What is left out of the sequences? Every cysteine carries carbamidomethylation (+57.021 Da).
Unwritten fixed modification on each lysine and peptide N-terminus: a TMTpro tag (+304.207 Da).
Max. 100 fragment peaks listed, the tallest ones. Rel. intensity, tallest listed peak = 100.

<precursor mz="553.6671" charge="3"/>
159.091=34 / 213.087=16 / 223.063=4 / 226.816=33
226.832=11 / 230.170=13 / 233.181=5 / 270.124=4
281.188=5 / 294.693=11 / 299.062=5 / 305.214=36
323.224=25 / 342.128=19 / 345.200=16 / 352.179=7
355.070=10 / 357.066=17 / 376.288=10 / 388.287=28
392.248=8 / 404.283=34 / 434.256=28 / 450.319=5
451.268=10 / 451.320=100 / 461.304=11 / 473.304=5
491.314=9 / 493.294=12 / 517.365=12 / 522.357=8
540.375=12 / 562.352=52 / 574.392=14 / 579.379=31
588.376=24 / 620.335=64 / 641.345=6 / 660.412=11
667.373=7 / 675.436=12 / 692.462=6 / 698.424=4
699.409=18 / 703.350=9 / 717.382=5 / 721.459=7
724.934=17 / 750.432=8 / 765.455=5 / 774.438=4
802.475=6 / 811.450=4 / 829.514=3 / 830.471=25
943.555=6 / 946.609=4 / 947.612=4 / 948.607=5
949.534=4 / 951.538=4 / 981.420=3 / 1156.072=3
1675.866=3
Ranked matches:
#1 EWPIIQHK	0.99
PTMs: only the fixed ones; Calculated mass: 1657.9801 Da; Matched intensity: 39%; Backbone bonds with an ion: 7 of 7; Protein: Gamma-glutamylcyclotransferase (Bd1350, Q6MNB0); Taxon: Bdellovibrio bacteriovorus; Neutral mass: 1657.979 Da
Fragment assignments:
451.320: y1
588.376: y2
294.693: y2++
829.514: y4
434.256: b1
620.335: b2
717.382: b3
830.471: b4
943.555: b5
698.424: y3-H2O
699.409: y3-NH3
802.475: a4
159.091: Imm-W
305.214: whole tag

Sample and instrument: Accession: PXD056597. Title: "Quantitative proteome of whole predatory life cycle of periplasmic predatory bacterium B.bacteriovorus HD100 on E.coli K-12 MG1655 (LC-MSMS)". organism=Bdellovibrio bacteriovorus HD100. Experimental condition: strain: HD100 and K-12 MG1655; material: cell pellet; genotype: wild type; medium: Ca/HEPES buffer. Proteolysis: trypsin. The instrument was Orbitrap Fusion Lumos.